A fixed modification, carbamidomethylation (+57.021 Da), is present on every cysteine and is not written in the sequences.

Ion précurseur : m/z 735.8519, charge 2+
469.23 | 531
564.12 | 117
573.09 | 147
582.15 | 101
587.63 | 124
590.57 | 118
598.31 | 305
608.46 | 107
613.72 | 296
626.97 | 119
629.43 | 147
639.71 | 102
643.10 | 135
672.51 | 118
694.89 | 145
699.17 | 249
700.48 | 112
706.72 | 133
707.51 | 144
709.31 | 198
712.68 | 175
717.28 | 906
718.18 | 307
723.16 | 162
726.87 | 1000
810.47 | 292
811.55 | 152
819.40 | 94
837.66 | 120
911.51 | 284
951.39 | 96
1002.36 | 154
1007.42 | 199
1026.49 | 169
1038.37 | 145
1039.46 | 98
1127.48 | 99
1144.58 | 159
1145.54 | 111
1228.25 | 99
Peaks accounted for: 469.23 [y4] | 598.31 [y5] | 810.47 [y7] | 911.51 [y8] | 1026.49 [y9] | 1127.48 [y10] | 1002.36 [b9] | 726.87 [precursor-H2O++] | 811.55 [y7 iso1]
Sequences that fit:
1. EDVTDTPDEPPKK, probability 99%
Elemental formula: C62H99N15O26
Precursor error: +0.5 ppm
Intensity explained: 36%
Bonds covered: 6 of 12
Protein match: Nucleoid-associated protein (KP509_35G009300, A0A8T2QEH2)
Position in protein: 61-73
Protein's organism: Ceratopteris richardii
Precursor neutral mass: 1469.689 Da

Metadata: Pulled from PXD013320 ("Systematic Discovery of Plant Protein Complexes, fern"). Material from Ceratopteris richardii was analysed. Experimental condition: run type: fraction series; material: frond extract; extract: native extract, size exclusion chromatography. Protein digestion was performed with trypsin. These spectra were measured on Orbitrap Fusion. Fragments were measured at unit resolution, so match them within 0.5 m/z.